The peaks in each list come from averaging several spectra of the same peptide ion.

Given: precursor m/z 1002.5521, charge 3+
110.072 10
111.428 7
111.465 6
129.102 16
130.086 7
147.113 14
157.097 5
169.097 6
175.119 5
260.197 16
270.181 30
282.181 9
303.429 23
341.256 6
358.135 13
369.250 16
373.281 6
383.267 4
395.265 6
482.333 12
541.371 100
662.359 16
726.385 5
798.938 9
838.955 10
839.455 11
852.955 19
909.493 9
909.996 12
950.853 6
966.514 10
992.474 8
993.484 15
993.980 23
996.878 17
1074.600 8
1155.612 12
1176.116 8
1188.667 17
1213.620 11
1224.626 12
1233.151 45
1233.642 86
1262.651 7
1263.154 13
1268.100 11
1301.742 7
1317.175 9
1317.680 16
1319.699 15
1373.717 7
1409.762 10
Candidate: GVLVLVDGVRQGTDTGHLNGTFLDPALIK
Posterior probability: 0.90
Competing matches: none found
Chemical formula: C134H221N37O41 | Monoisotopic mass: 3004.6346 Da | Share of listed intensity explained: 75% | Cleavages seen: 13 of 28
Identified fragments:
110.072 10 (imm. H)
111.428 7 (unknown)
111.465 6 (unknown)
129.102 16 (a2)
130.086 7 (y1-NH3)
147.113 14 (y1)
157.097 5 (b2)
169.097 6 (int PA)
175.119 5 (unknown)
260.197 16 (y2)
270.181 30 (b3)
282.181 9 (int PAL)
303.429 23 (unknown)
341.256 6 (a4)
358.135 13 (unknown)
369.250 16 (b4)
373.281 6 (y3)
383.267 4 (unknown)
395.265 6 (int PALI)
482.333 12 (b5)
541.371 100 (y5)
662.359 16 (unknown)
726.385 5 (unknown)
798.938 9 (y15++)
838.955 10 (unknown)
839.455 11 (unknown)
852.955 19 (b17++)
909.493 9 (b18++)
909.996 12 (b18++ isotope)
950.853 6 (unknown)
966.514 10 (b19++)
992.474 8 (unknown)
993.484 15 (unknown)
993.980 23 (unknown)
996.878 17 (parent-NH3+++)
1074.600 8 (y10)
1155.612 12 (y22++)
1176.116 8 (unknown)
1188.667 17 (y11)
1213.620 11 (unknown)
1224.626 12 (b24-NH3++)
1233.151 45 (b24++)
1233.642 86 (b24++ isotope)
1262.651 7 (y24++)
1263.154 13 (y24++ isotope)
1268.100 11 (unknown)
1301.742 7 (y12)
1317.175 9 (b26++)
1317.680 16 (b26++ isotope)
1319.699 15 (unknown)
1373.717 7 (b27++)
1409.762 10 (b14)

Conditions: The sample under study is from Escherichia coli. Fragmentation by HCD.